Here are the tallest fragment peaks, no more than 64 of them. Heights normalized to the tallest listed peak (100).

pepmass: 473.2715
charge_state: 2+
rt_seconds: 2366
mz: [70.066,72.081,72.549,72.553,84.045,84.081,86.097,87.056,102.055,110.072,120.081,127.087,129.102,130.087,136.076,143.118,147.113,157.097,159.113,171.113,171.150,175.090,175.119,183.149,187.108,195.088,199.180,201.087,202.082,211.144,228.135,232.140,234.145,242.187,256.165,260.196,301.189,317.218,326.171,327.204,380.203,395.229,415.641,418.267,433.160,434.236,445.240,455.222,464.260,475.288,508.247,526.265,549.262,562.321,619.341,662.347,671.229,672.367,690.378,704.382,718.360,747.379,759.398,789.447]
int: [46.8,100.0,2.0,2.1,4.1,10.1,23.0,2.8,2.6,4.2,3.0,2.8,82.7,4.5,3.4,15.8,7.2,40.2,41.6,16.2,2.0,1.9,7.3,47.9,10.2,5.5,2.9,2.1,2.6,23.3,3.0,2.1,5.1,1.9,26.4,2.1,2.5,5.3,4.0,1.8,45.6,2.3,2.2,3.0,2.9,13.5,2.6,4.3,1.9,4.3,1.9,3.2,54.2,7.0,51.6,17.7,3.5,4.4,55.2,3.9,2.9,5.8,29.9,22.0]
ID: GVVAGSGTGLK [99%]
Monoisotopic mass: 944.5291 Da | Precursor mass error: -0.7 ppm | Share of listed intensity explained: 53% | Cleavages seen: 9 of 10 | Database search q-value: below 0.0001 | Observed mass: 944.528 Da
Assigned peaks: 72.081: V immonium; 84.081: K-NH3 immonium; 86.097: L/I immonium; 129.102: a2; 130.087: y1-NH3; 143.118: internal VA-CO; 147.113: y1; 157.097: b2; 171.113: internal VA; 202.082: internal GSG; 228.135: internal VAG; 242.187: y2-H2O; 256.165: b3; 260.196: y2; 317.218: y3; 327.204: b4; 395.229: y9 2+; 418.267: y4; 475.288: y5; 562.321: y6; 619.341: y7; 672.367: y8-H2O; 690.378: y8; 789.447: y9

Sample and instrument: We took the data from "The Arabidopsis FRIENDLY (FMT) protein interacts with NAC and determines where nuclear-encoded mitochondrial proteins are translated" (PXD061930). The sample derives from Arabidopsis thaliana. The sample: material: seedlings; time: 8 days growth, 6 h biotin labelling; medium: liquid medium; extract: streptavidin-purified biotinylated proteins, on-bead trypsin digest. The proteins underwent trypsin digestion. The data come from Q Exactive Plus.